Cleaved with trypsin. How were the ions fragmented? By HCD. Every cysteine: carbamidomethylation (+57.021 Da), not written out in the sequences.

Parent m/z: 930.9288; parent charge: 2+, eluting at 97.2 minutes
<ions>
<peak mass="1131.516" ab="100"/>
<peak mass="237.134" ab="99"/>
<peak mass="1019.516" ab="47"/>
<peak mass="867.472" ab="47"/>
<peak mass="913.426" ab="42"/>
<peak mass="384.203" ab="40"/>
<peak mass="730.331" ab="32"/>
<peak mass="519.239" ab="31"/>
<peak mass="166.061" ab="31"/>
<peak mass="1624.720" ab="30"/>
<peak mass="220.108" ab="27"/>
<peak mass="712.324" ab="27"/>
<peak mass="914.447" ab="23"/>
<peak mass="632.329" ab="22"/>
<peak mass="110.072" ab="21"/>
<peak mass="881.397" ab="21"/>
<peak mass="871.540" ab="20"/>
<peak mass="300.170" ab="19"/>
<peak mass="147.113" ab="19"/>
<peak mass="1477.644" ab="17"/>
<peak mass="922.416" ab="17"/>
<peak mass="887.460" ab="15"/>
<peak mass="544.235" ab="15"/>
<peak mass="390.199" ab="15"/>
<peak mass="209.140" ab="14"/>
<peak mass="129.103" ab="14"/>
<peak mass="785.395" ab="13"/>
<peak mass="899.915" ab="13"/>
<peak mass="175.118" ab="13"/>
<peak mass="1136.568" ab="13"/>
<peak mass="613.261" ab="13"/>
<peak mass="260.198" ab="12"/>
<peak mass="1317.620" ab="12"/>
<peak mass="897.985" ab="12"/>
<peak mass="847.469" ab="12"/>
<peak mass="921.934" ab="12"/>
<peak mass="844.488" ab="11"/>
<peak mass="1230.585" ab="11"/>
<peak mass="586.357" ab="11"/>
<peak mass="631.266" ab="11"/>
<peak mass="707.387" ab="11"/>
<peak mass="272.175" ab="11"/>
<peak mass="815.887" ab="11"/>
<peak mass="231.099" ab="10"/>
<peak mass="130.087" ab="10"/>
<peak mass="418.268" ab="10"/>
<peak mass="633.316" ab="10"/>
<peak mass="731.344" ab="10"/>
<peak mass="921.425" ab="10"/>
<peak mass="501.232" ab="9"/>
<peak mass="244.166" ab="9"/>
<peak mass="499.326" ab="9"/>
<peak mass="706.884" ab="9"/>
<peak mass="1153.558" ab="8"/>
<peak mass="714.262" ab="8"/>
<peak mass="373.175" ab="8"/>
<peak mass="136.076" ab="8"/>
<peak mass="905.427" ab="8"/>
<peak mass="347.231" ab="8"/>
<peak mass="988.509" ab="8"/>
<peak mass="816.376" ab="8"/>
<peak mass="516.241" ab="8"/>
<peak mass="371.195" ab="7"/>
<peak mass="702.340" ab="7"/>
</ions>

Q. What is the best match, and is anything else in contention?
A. VHFCSVPENEEDASLK
ID confidence: 0.99
Could also be: none in contention

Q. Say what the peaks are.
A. 1131.516 -> y10 | 237.134 -> b2 | 384.203 -> b3 | 730.331 -> b6 | 1624.720 -> y14 | 712.324 -> b6-H2O | 110.072 -> imm(H) | 881.397 -> y15++ | 147.113 -> y1 | 1477.644 -> y13 | 922.416 -> p-NH3++ | 544.235 -> b4 | 209.140 -> a2 | 129.103 -> y1-H2O | 613.261 -> b5-H2O | 260.198 -> y2 | 1317.620 -> y12 | 921.934 -> p-H2O++ | 1230.585 -> y11 | 631.266 -> b5 | 130.087 -> y1-NH3 | 418.268 -> y4 | 714.262 -> internal PENEED | 905.427 -> y8 | 347.231 -> y3 | 516.241 -> a4 | 702.340 -> a6

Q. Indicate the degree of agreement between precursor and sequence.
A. The computed m/z is 930.9253; the error is therefore +3.8 ppm.

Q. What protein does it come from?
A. Protein Shroom3 (SHROOM3, Q8TF72), residues 557 to 572.

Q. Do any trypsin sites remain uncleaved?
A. No, none.